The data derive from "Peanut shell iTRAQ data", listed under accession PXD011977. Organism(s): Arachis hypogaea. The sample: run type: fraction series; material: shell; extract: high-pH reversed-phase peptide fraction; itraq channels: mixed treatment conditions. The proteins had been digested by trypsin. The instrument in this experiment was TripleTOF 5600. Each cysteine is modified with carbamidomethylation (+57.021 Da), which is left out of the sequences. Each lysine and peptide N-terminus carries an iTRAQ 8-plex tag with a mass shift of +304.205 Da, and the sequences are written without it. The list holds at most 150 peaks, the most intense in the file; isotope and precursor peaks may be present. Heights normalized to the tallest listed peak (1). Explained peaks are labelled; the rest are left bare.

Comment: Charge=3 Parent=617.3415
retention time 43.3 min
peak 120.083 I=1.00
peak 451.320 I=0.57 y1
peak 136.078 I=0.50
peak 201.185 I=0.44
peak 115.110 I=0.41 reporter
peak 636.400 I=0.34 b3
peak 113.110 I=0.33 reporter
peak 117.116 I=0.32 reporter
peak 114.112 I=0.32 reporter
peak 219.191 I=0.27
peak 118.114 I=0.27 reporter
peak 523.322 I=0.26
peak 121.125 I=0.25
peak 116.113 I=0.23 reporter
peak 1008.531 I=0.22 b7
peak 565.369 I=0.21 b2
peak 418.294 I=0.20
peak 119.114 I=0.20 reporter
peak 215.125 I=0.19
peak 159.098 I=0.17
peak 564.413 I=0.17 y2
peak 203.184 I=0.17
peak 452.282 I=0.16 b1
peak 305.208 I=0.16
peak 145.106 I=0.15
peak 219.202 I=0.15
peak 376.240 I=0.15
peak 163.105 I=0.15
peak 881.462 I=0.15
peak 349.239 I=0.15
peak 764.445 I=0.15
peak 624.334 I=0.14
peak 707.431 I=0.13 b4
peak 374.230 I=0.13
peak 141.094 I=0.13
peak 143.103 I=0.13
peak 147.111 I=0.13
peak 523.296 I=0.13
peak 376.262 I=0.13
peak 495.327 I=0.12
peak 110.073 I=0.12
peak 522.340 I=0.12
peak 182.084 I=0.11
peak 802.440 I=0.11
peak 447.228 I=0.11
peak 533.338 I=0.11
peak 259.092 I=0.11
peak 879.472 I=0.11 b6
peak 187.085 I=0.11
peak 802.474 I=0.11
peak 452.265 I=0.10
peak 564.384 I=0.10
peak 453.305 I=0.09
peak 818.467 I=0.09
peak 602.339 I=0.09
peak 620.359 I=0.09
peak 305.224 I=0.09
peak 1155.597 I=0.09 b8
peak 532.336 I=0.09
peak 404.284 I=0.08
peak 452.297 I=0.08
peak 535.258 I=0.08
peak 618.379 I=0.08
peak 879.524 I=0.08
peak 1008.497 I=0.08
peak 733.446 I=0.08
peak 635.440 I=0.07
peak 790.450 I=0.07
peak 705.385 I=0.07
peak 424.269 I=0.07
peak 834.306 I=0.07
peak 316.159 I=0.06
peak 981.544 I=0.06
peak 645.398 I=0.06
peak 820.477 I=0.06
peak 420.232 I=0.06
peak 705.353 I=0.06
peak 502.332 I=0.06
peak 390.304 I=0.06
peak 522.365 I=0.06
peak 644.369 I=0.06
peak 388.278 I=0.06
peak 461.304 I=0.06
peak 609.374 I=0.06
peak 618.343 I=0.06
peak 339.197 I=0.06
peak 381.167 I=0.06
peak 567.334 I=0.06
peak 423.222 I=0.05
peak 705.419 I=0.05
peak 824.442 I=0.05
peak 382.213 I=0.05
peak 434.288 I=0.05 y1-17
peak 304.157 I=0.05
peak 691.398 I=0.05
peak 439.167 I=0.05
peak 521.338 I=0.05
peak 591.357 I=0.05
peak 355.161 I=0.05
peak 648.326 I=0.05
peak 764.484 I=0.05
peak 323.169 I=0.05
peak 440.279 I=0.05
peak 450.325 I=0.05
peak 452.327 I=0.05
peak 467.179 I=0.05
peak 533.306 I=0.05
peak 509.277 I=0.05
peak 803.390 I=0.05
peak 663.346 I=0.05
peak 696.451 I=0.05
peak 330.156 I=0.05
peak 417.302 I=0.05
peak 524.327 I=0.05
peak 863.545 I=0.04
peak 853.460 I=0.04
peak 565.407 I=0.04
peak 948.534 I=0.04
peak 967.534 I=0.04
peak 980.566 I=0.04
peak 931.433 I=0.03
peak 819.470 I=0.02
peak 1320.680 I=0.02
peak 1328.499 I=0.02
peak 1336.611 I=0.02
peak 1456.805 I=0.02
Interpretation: FLAAGDEFMIK (99%)
Error: -13.1 ppm; Bond coverage: 9 of 10; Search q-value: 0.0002; Residues whose order the peaks leave open: G5-D6